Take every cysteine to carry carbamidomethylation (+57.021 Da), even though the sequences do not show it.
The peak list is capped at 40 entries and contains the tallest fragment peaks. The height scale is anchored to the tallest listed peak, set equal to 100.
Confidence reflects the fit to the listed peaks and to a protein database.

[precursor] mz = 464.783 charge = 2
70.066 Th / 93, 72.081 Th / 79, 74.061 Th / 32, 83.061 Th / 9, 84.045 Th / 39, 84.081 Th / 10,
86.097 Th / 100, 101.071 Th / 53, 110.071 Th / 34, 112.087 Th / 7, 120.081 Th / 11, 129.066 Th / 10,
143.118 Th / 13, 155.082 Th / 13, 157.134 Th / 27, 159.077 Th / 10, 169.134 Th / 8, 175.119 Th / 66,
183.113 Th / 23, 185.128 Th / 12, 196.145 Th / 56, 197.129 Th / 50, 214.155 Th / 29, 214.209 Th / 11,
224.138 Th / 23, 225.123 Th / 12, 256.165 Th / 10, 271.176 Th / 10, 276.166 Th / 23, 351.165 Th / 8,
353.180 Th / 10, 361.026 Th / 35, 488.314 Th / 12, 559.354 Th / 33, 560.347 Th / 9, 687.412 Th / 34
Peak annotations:
mz,ion
175.119,y1 +R
488.314,y4 +SLI
559.354,y5 +A
687.412,y6 +Q
271.176,y2-NH3
224.138,b2-H2O
225.123,b2-NH3
353.180,b3-NH3
101.071,a1
214.155,a2
84.045,Q-NH3 immonium
86.097,L/I immonium
112.087,R-NH3 immonium
Best hit: QLQASLIR, probability 99%
Chemical formula: C40H73N13O12
Monoisotopic mass: 927.5502 Da
Backbone bonds with an ion: 4 of 7
Neutral mass: 927.551 Da
Order not fixed by the main ion series: Q1-L2, S5-I7

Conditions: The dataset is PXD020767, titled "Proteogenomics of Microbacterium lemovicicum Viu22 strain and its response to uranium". The sample was sourced from Microbacterium sp. LEw-1055. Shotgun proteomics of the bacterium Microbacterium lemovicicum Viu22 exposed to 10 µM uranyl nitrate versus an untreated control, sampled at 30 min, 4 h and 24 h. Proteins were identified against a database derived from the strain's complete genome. The protease used was trypsin. The data come from Q Exactive HF.